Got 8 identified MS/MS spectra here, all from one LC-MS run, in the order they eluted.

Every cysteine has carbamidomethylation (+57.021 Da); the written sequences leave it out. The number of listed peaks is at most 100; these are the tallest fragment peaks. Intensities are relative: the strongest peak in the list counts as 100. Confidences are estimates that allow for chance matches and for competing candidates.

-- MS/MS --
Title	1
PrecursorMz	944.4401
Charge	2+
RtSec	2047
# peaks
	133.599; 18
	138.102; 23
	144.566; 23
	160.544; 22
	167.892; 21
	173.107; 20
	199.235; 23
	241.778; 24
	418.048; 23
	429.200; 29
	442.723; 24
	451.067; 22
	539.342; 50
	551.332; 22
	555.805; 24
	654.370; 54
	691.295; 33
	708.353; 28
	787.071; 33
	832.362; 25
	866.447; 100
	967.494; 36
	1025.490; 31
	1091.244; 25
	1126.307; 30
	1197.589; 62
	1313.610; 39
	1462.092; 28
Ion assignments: 539.342: y4 | 654.370: y5 +D | 866.447: y7 +PD | 967.494: y8 +T | 1197.589: y10 +ET | 429.200: b4 | 691.295: b6 +FD
Proposed sequence: LGEEFDETTPDDRHVK (good, 90%)
PTMs: none
Theoretical neutral mass: 1886.8646 Da
Error: +0.5 ppm
Intensity explained: 41%
Cleavages seen: 6 of 15
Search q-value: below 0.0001

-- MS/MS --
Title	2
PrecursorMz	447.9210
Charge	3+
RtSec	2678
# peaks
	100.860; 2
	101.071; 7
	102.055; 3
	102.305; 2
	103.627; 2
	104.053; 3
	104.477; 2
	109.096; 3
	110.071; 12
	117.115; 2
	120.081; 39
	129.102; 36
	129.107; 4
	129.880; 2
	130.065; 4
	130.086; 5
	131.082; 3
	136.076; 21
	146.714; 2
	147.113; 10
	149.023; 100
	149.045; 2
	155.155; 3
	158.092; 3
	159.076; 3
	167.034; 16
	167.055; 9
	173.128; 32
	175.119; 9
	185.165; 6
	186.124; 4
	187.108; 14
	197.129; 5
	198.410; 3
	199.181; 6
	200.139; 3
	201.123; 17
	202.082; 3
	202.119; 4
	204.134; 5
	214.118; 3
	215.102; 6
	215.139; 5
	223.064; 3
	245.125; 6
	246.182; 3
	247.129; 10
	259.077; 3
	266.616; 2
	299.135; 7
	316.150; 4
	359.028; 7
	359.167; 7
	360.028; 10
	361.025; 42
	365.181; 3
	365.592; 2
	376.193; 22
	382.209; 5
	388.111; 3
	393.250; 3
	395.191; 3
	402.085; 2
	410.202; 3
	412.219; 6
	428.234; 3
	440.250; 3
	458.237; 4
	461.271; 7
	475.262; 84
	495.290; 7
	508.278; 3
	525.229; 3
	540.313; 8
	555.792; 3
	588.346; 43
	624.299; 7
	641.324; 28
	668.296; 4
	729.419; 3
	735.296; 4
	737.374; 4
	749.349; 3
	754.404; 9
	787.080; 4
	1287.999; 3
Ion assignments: 175.119: y1 +R | 376.193: y3 +NS | 475.262: y4 +V | 588.346: y5 +L | 215.102: b2 +DV | 440.250: b4 +KP | 641.324: b6 +SN | 754.404: b7 +I | 158.092: y1-NH3 | 245.125: y2-NH3 | 359.167: y3-NH3 | 458.237: y4-NH3 | 624.299: b6-NH3 | 187.108: a2 | 299.135: int. PSN | 412.219: int. PSNI
Proposed sequence: DVKPSNILVNSR (firm, 99%)
PTMs: none
Theoretical neutral mass: 1340.7412 Da
Error: -0.0 ppm
Intensity explained: 32%
Cleavages seen: 7 of 11
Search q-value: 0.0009

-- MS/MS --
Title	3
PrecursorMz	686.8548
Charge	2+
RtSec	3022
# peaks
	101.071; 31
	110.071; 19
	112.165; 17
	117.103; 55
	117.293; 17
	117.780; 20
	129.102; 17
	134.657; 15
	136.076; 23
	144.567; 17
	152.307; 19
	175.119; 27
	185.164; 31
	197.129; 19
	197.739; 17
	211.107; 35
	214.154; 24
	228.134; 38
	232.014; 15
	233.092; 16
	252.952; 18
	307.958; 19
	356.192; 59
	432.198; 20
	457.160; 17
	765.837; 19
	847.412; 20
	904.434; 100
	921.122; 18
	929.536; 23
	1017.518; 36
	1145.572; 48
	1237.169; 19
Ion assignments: 175.119: y1 +R | 847.412: y7 | 904.434: y8 +G | 1017.518: y9 +L | 1145.572: y10 +Q | 228.134: b2 +VQ | 356.192: b3 +Q | 211.107: b2-NH3 | 101.071: Imm-Q
Proposed sequence: VQQLGEEATELR (good, 90%)
PTMs: none
Theoretical neutral mass: 1371.6994 Da
Error: -3.2 ppm
Intensity explained: 44%
Cleavages seen: 5 of 11
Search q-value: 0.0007

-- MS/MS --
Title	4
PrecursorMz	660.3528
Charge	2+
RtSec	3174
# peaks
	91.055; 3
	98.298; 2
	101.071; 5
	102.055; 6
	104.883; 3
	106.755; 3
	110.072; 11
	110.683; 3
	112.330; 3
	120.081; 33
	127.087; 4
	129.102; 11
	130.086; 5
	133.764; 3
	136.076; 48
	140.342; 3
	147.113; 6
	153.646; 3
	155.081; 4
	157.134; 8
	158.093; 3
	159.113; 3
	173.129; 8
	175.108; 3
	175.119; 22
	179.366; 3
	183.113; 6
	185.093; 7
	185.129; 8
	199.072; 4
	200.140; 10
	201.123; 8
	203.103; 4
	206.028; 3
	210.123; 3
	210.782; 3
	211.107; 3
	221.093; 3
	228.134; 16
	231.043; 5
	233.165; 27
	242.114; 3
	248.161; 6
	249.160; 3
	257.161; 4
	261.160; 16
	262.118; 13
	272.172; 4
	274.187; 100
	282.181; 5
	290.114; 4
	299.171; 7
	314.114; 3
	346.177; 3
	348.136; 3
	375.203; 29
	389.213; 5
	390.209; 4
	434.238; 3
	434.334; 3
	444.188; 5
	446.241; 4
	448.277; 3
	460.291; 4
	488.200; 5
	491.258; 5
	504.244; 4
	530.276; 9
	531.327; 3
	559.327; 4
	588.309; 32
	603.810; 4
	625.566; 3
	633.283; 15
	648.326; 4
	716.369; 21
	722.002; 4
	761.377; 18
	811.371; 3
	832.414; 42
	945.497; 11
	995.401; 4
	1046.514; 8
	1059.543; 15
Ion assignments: 175.119: y1 +R | 274.187: y2 +V | 389.213: y3 +D | 504.244: y4 +D | 633.283: y5 +E | 761.377: y6 +K | 832.414: y7 +A | 945.497: y8 +L | 1059.543: y9 +N | 530.276: y9++ | 603.810: y10++ +F | 261.160: b2 +LF | 375.203: b3 +N | 559.327: b5 +LA | 1046.514: b9 | 158.093: y1-NH3 | 257.161: y2-NH3 | 233.165: a2 | 531.327: a5 | 157.134: int. LA-CO | 185.129: int. LA | 200.140: int. AK | 228.134: int. NL | 262.118: int. FN | 299.171: int. NLA | 446.241: int. FNLA | 488.200: int. KEDD | 102.055: Imm-E | 120.081: Imm-F
Proposed sequence: LFNLAKEDDVR (firm, 99%)
PTMs: none
Theoretical neutral mass: 1318.6881 Da
Error: +2.2 ppm
Intensity explained: 59%
Cleavages seen: 10 of 10
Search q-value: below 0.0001

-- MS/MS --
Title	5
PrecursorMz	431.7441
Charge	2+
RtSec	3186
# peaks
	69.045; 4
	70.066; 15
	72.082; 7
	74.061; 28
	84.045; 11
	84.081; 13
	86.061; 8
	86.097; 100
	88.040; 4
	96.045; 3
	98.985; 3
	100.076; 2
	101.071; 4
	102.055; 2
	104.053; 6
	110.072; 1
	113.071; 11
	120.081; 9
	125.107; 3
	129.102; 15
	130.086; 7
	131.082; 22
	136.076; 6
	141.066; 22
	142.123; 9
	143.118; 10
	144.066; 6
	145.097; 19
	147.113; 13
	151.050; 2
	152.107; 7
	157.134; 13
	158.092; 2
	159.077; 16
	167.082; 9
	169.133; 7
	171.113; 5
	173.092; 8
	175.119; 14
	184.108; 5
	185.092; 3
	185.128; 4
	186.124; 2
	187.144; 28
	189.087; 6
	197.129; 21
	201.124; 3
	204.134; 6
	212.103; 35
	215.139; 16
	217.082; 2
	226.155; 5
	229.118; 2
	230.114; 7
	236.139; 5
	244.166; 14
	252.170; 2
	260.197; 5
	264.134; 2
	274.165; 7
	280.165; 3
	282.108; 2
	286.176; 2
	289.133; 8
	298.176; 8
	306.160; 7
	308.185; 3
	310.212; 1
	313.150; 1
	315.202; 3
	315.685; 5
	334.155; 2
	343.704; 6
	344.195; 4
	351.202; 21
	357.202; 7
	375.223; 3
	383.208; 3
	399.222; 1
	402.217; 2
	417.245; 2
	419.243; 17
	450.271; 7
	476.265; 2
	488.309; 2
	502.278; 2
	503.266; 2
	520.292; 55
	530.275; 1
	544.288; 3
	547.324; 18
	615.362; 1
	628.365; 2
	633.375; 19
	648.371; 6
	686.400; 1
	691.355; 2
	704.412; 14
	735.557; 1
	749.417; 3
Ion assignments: 175.119: y1 +R | 306.160: y2 +M | 419.243: y3 +L | 520.292: y4 +T | 633.375: y5 +L | 704.412: y6 +A | 159.077: b2 +GT | 230.114: b3 +A | 158.092: y1-NH3 | 289.133: y2-NH3 | 402.217: y3-NH3 | 502.278: y4-H2O | 503.266: y4-NH3 | 615.362: y5-H2O | 308.185: y5-H2O++ | 686.400: y6-H2O | 343.704: y6-H2O++ | 344.195: y6-NH3++ | 141.066: b2-H2O | 212.103: b3-H2O | 131.082: a2 | 145.097: int. TA-CO | 157.134: int. AL-CO | 173.092: int. TA | 185.128: int. AL | 187.144: int. LT-CO | 197.129: int. LT-H2O | 215.139: int. LT | 286.176: int. TAL | 74.061: Imm-T | 86.097: Imm-L/I | 104.053: Imm-M
Proposed sequence: GTALTLMR (firm, 99%)
PTMs: none
Theoretical neutral mass: 861.4742 Da
Error: -0.7 ppm
Intensity explained: 57%
Cleavages seen: 6 of 7
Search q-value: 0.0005

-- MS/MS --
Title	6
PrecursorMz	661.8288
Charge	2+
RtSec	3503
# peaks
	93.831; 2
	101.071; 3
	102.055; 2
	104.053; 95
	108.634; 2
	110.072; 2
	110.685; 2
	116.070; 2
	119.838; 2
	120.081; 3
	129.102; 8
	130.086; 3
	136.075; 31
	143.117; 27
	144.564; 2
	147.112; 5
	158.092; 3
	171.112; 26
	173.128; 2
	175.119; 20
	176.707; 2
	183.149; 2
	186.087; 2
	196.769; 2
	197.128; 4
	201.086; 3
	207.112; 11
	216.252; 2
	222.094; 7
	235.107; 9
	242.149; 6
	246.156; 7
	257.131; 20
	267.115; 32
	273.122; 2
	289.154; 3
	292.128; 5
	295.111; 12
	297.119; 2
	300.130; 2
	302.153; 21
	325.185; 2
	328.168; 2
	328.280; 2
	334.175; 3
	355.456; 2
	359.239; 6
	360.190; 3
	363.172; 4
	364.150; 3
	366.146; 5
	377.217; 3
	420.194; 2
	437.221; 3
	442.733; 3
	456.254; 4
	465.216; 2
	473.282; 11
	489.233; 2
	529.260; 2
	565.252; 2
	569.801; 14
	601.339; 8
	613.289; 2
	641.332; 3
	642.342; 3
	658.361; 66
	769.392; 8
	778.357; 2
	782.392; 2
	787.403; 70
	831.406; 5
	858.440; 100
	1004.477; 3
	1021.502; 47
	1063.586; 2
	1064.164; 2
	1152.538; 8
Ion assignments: 175.119: y1 +R | 246.156: y2 +A | 359.239: y3 +L | 473.282: y4 +N | 601.339: y5 +Q | 658.361: y6 +G | 787.403: y7 +E | 858.440: y8 +A | 1021.502: y9 +Y | 1152.538: y10 +M | 171.112: b2 +GL | 302.153: b3 +M | 465.216: b4 +Y | 158.092: y1-NH3 | 456.254: y4-NH3 | 641.332: y6-NH3 | 769.392: y7-H2O | 1004.477: y9-NH3 | 143.117: a2 | 437.221: a4 | 186.087: int. GQ | 201.086: int. AE | 207.112: int. YA-CO | 235.107: int. YA | 267.115: int. MY-CO | 295.111: int. MY | 300.130: int. GQN | 364.150: int. YAE | 366.146: int. MYA | 101.071: Imm-Q | 102.055: Imm-E | 104.053: Imm-M | 136.075: Imm-Y
Proposed sequence: GLMYAEGQNLAR (firm, 99%)
PTMs: none
Theoretical neutral mass: 1321.6449 Da
Error: -1.4 ppm
Intensity explained: 81%
Cleavages seen: 10 of 11
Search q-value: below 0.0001

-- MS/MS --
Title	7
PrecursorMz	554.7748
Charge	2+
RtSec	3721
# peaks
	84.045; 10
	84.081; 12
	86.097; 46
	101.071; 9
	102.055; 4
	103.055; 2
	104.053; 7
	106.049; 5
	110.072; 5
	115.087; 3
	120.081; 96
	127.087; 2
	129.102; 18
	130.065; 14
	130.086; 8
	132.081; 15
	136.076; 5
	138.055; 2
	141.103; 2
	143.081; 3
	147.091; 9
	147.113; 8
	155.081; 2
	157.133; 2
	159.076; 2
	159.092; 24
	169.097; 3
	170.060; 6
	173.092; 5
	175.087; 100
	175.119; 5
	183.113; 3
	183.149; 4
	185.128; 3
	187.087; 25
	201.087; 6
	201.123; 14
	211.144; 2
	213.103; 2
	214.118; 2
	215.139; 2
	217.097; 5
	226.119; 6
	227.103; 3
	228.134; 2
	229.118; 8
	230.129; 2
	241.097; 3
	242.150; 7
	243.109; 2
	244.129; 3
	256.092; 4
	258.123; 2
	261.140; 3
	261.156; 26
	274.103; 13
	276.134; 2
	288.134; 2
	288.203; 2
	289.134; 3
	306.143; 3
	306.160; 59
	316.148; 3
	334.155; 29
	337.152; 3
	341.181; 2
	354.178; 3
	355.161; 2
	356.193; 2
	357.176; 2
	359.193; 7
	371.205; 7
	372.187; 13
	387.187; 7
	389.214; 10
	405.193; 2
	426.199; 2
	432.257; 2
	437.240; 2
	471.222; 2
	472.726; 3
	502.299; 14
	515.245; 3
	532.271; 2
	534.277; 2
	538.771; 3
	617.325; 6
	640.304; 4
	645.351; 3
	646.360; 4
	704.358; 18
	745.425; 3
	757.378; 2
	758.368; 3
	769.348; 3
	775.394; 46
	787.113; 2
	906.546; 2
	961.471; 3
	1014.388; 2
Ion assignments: 147.113: y1 +K | 261.156: y2 +N | 389.214: y3 +Q | 502.299: y4 +L | 617.325: y5 +D | 704.358: y6 +S | 775.394: y7 +A | 961.471: y8 +W | 334.155: b2 +FW | 405.193: b3 +A | 129.102: y1-H2O | 130.086: y1-NH3 | 244.129: y2-NH3 | 371.205: y3-H2O | 372.187: y3-NH3 | 757.378: y7-H2O | 758.368: y7-NH3 | 472.726: y8-NH3++ | 316.148: b2-H2O | 306.160: a2 | 159.076: int. AS | 201.123: int. DL-CO | 229.118: int. DL | 230.129: int. WA-CO | 242.150: int. LQ | 243.109: int. QN | 256.092: int. ASD-H2O | 258.123: int. WA | 274.103: int. ASD | 356.193: int. LQN | 357.176: int. DLQ | 387.187: int. ASDL | 471.222: int. DLQN | 84.045: Imm-Q-NH3 | 84.081: Imm-K-NH3 | 86.097: Imm-L/I | 101.071: Imm-Q | 120.081: Imm-F | 159.092: Imm-W
Proposed sequence: FWASDLQNK (firm, 99%)
PTMs: none
Theoretical neutral mass: 1107.5349 Da
Error: +0.1 ppm
Intensity explained: 62%
Cleavages seen: 8 of 8
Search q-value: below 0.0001

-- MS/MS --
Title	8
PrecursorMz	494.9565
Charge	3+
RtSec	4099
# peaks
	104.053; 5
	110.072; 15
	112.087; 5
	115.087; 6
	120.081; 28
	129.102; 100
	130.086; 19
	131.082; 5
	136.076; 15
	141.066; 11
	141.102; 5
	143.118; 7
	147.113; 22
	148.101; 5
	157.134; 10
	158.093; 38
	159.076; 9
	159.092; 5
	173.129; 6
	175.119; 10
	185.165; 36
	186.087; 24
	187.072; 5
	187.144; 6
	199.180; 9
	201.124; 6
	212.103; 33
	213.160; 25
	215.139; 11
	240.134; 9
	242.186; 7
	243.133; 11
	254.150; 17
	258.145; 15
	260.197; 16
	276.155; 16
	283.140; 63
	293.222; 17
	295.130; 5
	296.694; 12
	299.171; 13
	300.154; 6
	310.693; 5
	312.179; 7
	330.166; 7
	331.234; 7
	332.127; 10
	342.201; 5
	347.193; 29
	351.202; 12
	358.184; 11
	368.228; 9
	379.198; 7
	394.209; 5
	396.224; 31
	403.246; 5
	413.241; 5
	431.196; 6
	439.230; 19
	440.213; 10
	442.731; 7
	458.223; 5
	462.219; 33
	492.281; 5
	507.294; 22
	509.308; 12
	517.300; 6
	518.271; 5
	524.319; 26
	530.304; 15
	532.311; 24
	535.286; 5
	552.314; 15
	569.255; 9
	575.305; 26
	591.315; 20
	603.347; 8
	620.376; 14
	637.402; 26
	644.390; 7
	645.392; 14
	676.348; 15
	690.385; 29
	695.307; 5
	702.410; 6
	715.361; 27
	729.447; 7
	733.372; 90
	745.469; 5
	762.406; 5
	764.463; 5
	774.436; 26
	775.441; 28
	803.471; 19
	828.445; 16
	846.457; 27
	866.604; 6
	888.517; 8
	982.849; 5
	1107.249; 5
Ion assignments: 147.113: y1 +K | 276.155: y2 +E | 347.193: y3 +A | 462.219: y4 +D | 575.305: y5 +L | 676.348: y6 +T | 733.372: y7 +G | 846.457: y8 +I | 242.186: b2 +LK | 524.319: b5 +PNA | 637.402: b6 +L | 129.102: y1-H2O | 130.086: y1-NH3 | 258.145: y2-H2O | 330.166: y3-NH3 | 715.361: y7-H2O | 358.184: y7-H2O++ | 828.445: y8-H2O | 507.294: b5-NH3 | 254.150: b5-NH3++ | 620.376: b6-NH3 | 310.693: b6-NH3++ | 283.140: int. PNA | 299.171: int. NAL | 300.154: int. LDA | 396.224: int. PNAL | 509.308: int. PNALI
Proposed sequence: LKPNALIGTLDAEK (firm, 99%)
PTMs: none
Theoretical neutral mass: 1481.8453 Da
Error: +1.6 ppm
Intensity explained: 46%
Cleavages seen: 10 of 13
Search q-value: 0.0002

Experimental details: organism=Dicentrarchus labrax. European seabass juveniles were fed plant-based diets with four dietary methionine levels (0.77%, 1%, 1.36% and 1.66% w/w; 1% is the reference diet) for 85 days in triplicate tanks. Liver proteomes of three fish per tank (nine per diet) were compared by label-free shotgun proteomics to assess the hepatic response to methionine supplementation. Sample conditions: material: liver; time: 85 days of feeding. Proteolysis was carried out with trypsin. Instrument: Q Exactive.